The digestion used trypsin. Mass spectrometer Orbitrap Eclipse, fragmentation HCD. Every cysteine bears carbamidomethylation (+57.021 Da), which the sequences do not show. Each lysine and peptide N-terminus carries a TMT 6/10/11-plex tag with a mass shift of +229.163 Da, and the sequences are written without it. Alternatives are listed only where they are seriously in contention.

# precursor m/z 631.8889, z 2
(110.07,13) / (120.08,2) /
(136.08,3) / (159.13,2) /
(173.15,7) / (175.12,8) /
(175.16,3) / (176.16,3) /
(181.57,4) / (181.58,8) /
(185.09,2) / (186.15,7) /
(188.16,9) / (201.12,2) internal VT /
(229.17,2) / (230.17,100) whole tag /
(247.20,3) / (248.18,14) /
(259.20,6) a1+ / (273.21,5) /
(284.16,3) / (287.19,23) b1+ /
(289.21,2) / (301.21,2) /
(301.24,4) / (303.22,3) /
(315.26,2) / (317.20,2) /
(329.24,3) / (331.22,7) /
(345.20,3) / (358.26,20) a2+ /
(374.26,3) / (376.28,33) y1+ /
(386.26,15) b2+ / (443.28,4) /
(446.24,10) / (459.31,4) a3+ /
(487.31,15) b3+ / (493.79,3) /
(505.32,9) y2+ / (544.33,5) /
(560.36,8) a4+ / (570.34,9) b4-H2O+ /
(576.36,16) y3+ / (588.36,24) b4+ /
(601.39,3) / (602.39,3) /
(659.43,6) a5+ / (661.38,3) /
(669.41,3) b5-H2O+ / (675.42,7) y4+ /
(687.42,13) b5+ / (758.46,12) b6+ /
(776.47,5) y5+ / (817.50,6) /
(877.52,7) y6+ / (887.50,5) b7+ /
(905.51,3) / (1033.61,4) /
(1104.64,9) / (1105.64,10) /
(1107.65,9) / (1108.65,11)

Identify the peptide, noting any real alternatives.
GVTTVAEK
Estimated confidence: high, 99%

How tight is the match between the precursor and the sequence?
We calculate m/z 631.8896, so the error is -1.2 ppm.

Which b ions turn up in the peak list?
b1, b2, b3, b4, b5, b6 and b7.

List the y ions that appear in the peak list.
y1, y2, y3, y4, y5 and y6.